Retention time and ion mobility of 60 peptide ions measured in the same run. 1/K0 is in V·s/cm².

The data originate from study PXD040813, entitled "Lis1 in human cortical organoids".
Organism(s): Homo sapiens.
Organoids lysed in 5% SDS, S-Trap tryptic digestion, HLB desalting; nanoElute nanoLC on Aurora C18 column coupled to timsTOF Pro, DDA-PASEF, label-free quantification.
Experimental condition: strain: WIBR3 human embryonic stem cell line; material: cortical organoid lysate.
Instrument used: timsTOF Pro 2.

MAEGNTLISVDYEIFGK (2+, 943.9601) RT 69.2 min; 1/K0 = 1.087
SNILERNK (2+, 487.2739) RT 4.5 min; 1/K0 = 0.793
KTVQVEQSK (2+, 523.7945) RT 1.8 min; 1/K0 = 0.809
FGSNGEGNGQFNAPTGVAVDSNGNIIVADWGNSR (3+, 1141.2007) RT 74.6 min; 1/K0 = 1.043
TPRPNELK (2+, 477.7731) RT 6.4 min; 1/K0 = 0.824
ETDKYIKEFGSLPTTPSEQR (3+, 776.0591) RT 46.3 min; 1/K0 = 0.928
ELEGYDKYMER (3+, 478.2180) RT 32.8 min; 1/K0 = 0.733
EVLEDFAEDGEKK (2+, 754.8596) RT 33.6 min; 1/K0 = 1.008
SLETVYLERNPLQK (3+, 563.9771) RT 48.4 min; 1/K0 = 0.824
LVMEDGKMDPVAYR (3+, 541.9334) RT 41.2 min; 1/K0 = 0.794
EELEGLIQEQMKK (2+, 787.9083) RT 47.3 min; 1/K0 = 1.046
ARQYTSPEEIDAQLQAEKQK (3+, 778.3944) RT 33.1 min; 1/K0 = 0.970
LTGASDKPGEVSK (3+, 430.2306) RT 7.8 min; 1/K0 = 0.732
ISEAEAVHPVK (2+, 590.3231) RT 25.3 min; 1/K0 = 0.888
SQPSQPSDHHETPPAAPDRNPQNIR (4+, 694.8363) RT 16.3 min; 1/K0 = 0.920
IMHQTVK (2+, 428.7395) RT 3.9 min; 1/K0 = 0.768
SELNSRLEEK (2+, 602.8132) RT 11.0 min; 1/K0 = 0.883
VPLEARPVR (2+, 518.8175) RT 14.7 min; 1/K0 = 0.850
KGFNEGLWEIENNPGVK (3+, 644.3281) RT 52.9 min; 1/K0 = 0.876
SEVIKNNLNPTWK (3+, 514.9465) RT 32.8 min; 1/K0 = 0.752
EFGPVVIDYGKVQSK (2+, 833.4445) RT 47.7 min; 1/K0 = 1.111
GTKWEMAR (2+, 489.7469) RT 11.3 min; 1/K0 = 0.807
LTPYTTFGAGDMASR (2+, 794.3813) RT 47.9 min; 1/K0 = 1.013
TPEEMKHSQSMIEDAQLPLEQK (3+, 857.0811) RT 47.1 min; 1/K0 = 0.950
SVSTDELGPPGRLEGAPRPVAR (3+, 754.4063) RT 37.6 min; 1/K0 = 0.914
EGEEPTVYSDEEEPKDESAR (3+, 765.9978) RT 24.7 min; 1/K0 = 0.872
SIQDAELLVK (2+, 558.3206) RT 44.1 min; 1/K0 = 0.866
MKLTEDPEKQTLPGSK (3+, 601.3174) RT 26.7 min; 1/K0 = 0.823
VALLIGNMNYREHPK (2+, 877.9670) RT 56.1 min; 1/K0 = 1.072
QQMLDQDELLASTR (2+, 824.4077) RT 49.8 min; 1/K0 = 1.025
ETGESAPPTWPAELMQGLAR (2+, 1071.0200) RT 77.6 min; 1/K0 = 1.162
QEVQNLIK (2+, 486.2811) RT 24.8 min; 1/K0 = 0.831
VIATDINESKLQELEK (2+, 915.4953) RT 45.3 min; 1/K0 = 1.113
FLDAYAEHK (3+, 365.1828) RT 22.5 min; 1/K0 = 0.690
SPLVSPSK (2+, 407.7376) RT 11.3 min; 1/K0 = 0.742
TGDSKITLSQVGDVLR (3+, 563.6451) RT 50.5 min; 1/K0 = 0.825
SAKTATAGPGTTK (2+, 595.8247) RT 0.7 min; 1/K0 = 0.864
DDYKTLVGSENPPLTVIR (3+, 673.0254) RT 57.9 min; 1/K0 = 0.878
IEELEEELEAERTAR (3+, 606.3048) RT 42.3 min; 1/K0 = 0.868
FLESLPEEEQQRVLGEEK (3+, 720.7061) RT 51.4 min; 1/K0 = 0.894
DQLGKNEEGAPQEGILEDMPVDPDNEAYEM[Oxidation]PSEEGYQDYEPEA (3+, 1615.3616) RT 79.3 min; 1/K0 = 1.221
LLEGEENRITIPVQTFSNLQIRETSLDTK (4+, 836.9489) RT 68.0 min; 1/K0 = 1.011
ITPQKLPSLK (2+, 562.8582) RT 27.5 min; 1/K0 = 0.883
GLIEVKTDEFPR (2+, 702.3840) RT 45.5 min; 1/K0 = 1.001
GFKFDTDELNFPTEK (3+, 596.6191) RT 58.1 min; 1/K0 = 0.806
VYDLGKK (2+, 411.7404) RT 6.9 min; 1/K0 = 0.751
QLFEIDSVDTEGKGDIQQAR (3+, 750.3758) RT 50.0 min; 1/K0 = 0.956
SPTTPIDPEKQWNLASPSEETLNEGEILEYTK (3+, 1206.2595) RT 71.7 min; 1/K0 = 1.077
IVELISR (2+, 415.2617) RT 32.5 min; 1/K0 = 0.753
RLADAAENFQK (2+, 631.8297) RT 19.0 min; 1/K0 = 0.927
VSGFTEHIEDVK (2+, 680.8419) RT 31.0 min; 1/K0 = 0.937
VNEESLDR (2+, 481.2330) RT 10.7 min; 1/K0 = 0.803
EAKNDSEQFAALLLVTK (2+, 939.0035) RT 63.3 min; 1/K0 = 1.107
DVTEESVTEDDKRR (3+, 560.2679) RT 11.3 min; 1/K0 = 0.788
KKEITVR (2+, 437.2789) RT 0.2 min; 1/K0 = 0.760
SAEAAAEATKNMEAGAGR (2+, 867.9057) RT 19.9 min; 1/K0 = 1.078
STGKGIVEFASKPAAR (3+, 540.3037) RT 21.7 min; 1/K0 = 0.857
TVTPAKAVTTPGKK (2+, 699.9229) RT 7.9 min; 1/K0 = 0.993
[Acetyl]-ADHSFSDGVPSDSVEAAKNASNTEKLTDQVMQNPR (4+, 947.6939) RT 53.9 min; 1/K0 = 1.119
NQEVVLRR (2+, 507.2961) RT 8.9 min; 1/K0 = 0.824